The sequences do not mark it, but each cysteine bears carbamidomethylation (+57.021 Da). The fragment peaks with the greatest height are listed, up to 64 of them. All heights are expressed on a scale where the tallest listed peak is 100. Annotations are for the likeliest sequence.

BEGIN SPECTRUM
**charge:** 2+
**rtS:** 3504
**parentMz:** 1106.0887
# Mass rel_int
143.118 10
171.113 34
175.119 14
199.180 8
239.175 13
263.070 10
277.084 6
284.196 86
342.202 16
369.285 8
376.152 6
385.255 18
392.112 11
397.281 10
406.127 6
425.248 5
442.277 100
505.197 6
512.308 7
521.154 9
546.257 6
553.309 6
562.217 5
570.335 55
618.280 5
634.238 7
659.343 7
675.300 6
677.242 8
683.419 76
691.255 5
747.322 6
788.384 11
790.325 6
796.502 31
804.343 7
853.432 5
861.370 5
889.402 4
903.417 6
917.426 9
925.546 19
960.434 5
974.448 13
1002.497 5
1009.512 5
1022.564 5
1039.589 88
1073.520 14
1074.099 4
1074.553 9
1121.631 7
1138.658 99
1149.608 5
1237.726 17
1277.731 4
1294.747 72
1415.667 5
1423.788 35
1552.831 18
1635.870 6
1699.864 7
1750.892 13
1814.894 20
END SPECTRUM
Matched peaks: y1 +R at 175.119 | y3 +PL at 385.255 | y4 +G at 442.277 | y5 +Q at 570.335 | y6 +L at 683.419 | y7 +I at 796.502 | y8 +E at 925.546 | y9 +N at 1039.589 | y10 +V at 1138.658 | y11 +V at 1237.726 | y12 +G at 1294.747 | y13 +E at 1423.788 | y14 +E at 1552.831 | y15 +M[+15.9949] at 1699.864 | y16 +D at 1814.894 | b2 +AV at 171.113 | b3 +L at 284.196 | b4 +I at 397.281 | b5 +D at 512.308 | b6 +M[+15.9949] at 659.343 | b7 +E at 788.384 | b8 +E at 917.426 | b9 +G at 974.448 | b10 +V at 1073.520 | b13 +VNE at 1415.667 | y4-NH3 at 425.248 | y5-NH3 at 553.309 | y9-NH3 at 1022.564 | y10-NH3 at 1121.631 | y12-NH3 at 1277.731 | y15-CH4SO at 1635.870 | y16-CH4SO at 1750.892 | b8-CH4SO at 853.432 | b10-CH4SO at 1009.512 | a2 at 143.118 | a4 at 369.285 | DM[+15.9949] internal at 263.070 | M[+15.9949]E internal at 277.084 | LID internal at 342.202 | IDM[+15.9949] internal at 376.152 | DM[+15.9949]E internal at 392.112 | M[+15.9949]EE internal at 406.127 | IDM[+15.9949]E internal at 505.197 | DM[+15.9949]EE internal at 521.154
What it could be:
  AVLIDM[+15.9949]EEGVVNEILQGPLR | high
Modifications: oxidation on M6; Molecular formula: C96H163N25O32S; Error: +0.5 ppm; Intensity explained: 89%; Neutral mass: 2210.163 Da; Order not shown by the fragments: A1-V2, P18-L19

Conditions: organism=Homo sapiens. Digestion of the proteins employed trypsin. Peptide fragmentation: HCD.